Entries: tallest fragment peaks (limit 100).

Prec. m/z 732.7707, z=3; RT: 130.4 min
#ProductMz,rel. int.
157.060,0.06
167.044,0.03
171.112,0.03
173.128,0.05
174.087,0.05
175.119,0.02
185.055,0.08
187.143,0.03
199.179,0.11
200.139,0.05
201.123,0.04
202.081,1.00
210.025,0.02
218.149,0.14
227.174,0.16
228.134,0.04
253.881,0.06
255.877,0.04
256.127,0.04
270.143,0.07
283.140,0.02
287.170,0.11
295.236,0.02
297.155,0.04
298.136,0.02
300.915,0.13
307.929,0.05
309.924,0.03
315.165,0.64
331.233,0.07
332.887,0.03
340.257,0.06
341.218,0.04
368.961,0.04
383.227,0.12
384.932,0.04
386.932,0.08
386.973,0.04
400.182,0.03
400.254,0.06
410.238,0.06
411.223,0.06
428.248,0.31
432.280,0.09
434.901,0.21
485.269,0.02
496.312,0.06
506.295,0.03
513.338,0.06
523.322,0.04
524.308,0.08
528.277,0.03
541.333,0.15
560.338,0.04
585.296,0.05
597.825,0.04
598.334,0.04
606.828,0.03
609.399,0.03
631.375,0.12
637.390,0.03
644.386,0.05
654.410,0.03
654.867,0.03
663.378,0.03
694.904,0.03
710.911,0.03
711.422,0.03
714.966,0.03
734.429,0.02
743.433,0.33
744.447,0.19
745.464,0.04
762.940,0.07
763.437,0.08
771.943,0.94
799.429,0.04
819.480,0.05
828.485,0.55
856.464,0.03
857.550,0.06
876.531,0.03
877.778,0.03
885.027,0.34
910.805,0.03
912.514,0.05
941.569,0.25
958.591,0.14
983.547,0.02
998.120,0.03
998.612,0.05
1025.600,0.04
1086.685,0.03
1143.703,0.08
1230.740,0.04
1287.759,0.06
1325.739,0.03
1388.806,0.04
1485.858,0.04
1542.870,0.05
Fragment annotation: 218.149: y2+ +AK, 331.233: y3+ +L, 432.280: y4+ +T, 560.338: y5+ +Q, 631.375: y6+ +A, 857.550: y8+ +LL, 958.591: y9+ +T, 1086.685: y10+ +K, 1143.703: y11+ +G, 1230.740: y12+ +S, 1287.759: y13+ +G, 644.386: y13++, 1388.806: y14+ +T, 694.904: y14++, 1485.858: y15+ +P, 743.433: y15++, 1542.870: y16+ +G, 771.943: y16++, 828.485: y17++ +L, 885.027: y18++ +L, 941.569: y19++ +L, 998.120: y20++ +I, 202.081: b2+ +SN, 315.165: b3+ +I, 428.248: b4+ +L, 541.333: b5+ +L, 654.410: b6+ +L, 1025.600: b21++, 200.139: y2-H2O+, 201.123: y2-NH3+, 734.429: y15-H2O++, 762.940: y16-H2O++, 763.437: y16-NH3++, 819.480: y17-H2O++, 185.055: b2-NH3+, 297.155: b3-H2O+, 298.136: b3-NH3+, 410.238: b4-H2O+, 411.223: b4-NH3+, 523.322: b5-H2O+, 524.308: b5-NH3+, 637.390: b6-NH3+, 174.087: a2+, 287.170: a3+, 400.254: a4+, 513.338: a5+, 171.112: LG internal, 199.179: IL-CO internal, 227.174: IL internal, 228.134: NI internal, 256.127: GPT internal, 340.257: ILL internal, 341.218: NIL internal, 400.182: PTGSG internal, 528.277: PTGSGK internal
Proposed sequence: SNILLLGPTGSGKTLLAQTLAK
Conf.: 99%
Modified residues: none | Molecular formula: C98H174N26O30 | Error: +0.6 ppm | Explained intensity: 77% | Bond coverage: 19 of 21 | Neutral mass: 2195.290 Da

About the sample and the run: Organisms in this study: Homo sapiens and Mus musculus. Digestion was done with trypsin. Instrument for these spectra: Q Exactive.